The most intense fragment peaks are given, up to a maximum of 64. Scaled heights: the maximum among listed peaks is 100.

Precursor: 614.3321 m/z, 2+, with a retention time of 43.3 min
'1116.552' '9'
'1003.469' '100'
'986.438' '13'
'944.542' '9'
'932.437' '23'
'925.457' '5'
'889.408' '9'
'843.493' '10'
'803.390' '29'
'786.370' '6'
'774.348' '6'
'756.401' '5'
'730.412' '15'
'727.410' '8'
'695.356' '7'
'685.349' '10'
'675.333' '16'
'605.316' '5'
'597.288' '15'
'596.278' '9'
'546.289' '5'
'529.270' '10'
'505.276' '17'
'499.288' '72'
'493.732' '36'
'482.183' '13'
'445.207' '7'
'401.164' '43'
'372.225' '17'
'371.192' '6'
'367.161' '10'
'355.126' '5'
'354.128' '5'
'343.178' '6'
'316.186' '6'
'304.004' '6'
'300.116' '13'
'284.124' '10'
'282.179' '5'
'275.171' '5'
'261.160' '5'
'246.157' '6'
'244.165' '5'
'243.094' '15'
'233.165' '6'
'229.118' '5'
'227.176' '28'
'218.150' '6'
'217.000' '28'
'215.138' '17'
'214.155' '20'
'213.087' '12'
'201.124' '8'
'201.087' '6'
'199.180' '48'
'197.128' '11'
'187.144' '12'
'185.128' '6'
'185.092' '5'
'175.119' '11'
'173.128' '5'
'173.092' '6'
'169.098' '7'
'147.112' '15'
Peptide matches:
1) DPATLSTGLPQK (confident, 99%)
Matched intensity: 20%; Bond coverage: 7 of 11; Protein match: Rap guanine nucleotide exchange factor 6 (RAPGEF6, F1MS53); Location: 1200-1211; Protein's organism: Bos taurus
What each peak is: 147.11 -> y1, 185.09 -> a2, 213.09 -> b2, 275.17 -> y2, 284.12 -> b3, 367.16 -> b4-H2O, 372.23 -> y3, 499.29 -> y10-H2O 2+, 730.41 -> y7, 843.49 -> y8, 944.54 -> y9

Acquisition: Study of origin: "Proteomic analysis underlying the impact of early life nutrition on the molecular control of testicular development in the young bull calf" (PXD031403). Organism(s): Bos taurus. Conditions of this sample: material: testes parenchyma. The proteins underwent trypsin digestion. Spectra were acquired by HCD fragmentation; the instrument was Q Exactive.